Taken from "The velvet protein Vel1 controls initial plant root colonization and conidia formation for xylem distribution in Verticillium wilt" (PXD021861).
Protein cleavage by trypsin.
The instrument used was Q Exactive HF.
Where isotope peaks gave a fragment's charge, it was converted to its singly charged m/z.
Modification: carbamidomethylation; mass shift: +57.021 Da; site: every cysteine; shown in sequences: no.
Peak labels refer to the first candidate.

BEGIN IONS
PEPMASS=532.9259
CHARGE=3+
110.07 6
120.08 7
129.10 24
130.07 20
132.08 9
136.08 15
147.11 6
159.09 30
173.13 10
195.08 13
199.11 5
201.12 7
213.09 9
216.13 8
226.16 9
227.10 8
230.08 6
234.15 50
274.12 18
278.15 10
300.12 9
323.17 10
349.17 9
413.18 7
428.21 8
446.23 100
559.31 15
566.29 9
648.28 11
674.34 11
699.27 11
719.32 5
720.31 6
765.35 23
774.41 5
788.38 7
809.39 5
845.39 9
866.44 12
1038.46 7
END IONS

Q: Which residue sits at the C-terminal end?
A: K, that is, lysine.

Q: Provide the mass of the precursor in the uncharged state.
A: The calculation (m/z − 1.00728) × 3 returns 1595.756 Da.

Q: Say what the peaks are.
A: {"147.11": "y1 +K", "234.15": "y2 +S", "349.17": "y3 +D", "446.23": "y4 +P", "559.31": "y5 +I", "674.34": "y6 +D", "788.38": "y7 +N", "845.39": "y8 +G", "566.29": "b5", "809.39": "b7 +WG", "1038.46": "b9 +ND", "129.10": "y1-H2O", "216.13": "y2-H2O", "428.21": "y4-H2O", "195.08": "b2-NH3", "323.17": "b3-NH3", "199.11": "internal-PE-CO", "213.09": "internal-PD", "226.16": "internal-PK", "227.10": "internal-PE", "230.08": "internal-ND", "300.12": "internal-PDS", "413.18": "internal-PEW", "699.27": "internal-PEWGND", "159.09": "imm(W)"}

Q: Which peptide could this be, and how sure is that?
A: NPKPEWGNDIPDSK
How sure: secure